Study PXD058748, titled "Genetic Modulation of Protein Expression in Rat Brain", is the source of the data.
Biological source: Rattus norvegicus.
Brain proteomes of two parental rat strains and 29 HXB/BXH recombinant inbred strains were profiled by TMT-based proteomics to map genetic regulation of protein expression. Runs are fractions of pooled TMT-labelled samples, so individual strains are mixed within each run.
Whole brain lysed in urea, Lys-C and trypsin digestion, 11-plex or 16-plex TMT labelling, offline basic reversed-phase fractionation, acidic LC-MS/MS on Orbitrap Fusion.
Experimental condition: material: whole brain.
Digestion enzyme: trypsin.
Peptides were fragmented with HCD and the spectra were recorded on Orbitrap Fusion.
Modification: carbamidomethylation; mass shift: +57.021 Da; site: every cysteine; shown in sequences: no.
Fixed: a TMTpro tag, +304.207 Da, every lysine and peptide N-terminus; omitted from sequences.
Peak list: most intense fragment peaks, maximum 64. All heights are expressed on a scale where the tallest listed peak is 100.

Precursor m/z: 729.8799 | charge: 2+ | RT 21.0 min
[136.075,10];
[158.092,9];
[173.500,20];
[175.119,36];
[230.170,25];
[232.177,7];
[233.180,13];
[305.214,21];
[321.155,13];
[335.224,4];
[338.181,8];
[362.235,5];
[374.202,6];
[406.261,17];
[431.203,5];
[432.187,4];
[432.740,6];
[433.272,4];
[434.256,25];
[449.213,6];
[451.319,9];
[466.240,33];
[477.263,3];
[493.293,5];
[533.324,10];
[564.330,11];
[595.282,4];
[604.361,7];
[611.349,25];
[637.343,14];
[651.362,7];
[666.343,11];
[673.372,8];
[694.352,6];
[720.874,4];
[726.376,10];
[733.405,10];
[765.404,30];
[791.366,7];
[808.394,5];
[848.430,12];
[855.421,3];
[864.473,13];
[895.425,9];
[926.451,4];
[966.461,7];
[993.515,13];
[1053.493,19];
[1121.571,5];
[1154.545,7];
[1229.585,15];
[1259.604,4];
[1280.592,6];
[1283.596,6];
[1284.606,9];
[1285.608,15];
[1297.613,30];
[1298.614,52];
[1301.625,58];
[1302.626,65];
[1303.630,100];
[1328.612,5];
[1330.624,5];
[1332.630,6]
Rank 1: TSASNVEQYR
Match confidence: 99%
Could also be: -
Monoisotopic mass: 1457.7435 Da
Precursor mass error: +1.2 ppm
Bonds covered: 9 of 9
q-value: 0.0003
From protein: Nucleoprotein TPR (Tpr, F1MA98)
Location: 957-966
Species: Rattus norvegicus
Measured neutral mass: 1457.745 Da
Assignments: 136.075 [immonium Y], 158.092 [y1-NH3], 175.119 [y1], 305.214 [whole tag], 321.155 [y2-NH3], 338.181 [y2], 406.261 [b1], 449.213 [y3-NH3], 466.240 [y3], 493.293 [b2], 564.330 [b3], 595.282 [y4], 651.362 [b4], 694.352 [y5], 720.874 [prec-H2O 2+], 765.404 [b5], 791.366 [y6-NH3], 808.394 [y6], 864.473 [b6], 895.425 [y7], 966.461 [y8], 993.515 [b7], 1053.493 [y9], 1121.571 [b8]